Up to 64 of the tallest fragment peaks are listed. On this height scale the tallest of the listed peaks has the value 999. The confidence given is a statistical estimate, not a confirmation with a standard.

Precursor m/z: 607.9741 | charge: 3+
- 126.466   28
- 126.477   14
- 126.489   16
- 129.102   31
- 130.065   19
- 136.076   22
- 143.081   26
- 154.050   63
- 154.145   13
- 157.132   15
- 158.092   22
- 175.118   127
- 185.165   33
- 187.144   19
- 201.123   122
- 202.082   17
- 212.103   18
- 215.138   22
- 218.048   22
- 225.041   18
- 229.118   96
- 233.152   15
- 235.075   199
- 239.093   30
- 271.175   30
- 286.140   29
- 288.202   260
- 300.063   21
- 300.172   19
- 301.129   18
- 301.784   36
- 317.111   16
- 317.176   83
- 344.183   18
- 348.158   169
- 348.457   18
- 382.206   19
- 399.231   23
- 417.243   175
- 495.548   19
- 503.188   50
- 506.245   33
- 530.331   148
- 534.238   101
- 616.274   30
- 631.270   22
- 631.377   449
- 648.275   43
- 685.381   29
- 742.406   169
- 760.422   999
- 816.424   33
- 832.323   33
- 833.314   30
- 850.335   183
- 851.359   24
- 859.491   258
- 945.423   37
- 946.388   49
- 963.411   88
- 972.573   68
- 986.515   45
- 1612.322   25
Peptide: SM(+15.99)IWNSDLVETLELR
Certainty: near certain, 99%
Could also be: none found
Modifications: oxidation on M2 | Chemical formula: C79H128N20O27S | Error: +1.4 ppm | Intensity explained: 83% | Protein match: Succinate dehydrogenase [ubiquinone] flavoprotein subunit, mitochondrial (SMACR_01605, A0A8S9A099) | Position in protein: 557-571 | Species: Sordaria macrospora
Annotation:
m/z 175.118: y1
m/z 288.202: y2
m/z 417.243: y3
m/z 530.331: y4
m/z 631.377: y5
m/z 760.422: y6
m/z 859.491: y7
m/z 972.573: y8
m/z 235.075: b2
m/z 348.158: b3
m/z 534.238: b4
m/z 648.275: b5
m/z 850.335: b7
m/z 963.411: b8
m/z 158.092: y1-NH3
m/z 271.175: y2-NH3
m/z 399.231: y3-H2O
m/z 742.406: y6-H2O
m/z 832.323: b7-H2O
m/z 833.314: b7-NH3
m/z 945.423: b8-H2O
m/z 946.388: b8-NH3
m/z 506.245: a4
m/z 187.144: int. TL-CO
m/z 201.123: int. DL-CO
m/z 202.082: int. NS
m/z 215.138: int. TL
m/z 229.118: int. DL
m/z 300.172: int. IW
m/z 301.129: int. WN
m/z 317.111: int. NSD
m/z 344.183: int. ETL
m/z 503.188: int. WNSD

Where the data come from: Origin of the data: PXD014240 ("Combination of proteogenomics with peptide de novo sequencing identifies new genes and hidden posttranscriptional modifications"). The analysed material came from Sordaria macrospora. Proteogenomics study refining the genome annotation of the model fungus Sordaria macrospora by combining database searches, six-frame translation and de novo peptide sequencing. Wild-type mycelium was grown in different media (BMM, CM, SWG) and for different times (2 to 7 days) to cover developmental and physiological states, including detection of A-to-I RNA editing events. The protein sample was treated with trypsin for digestion.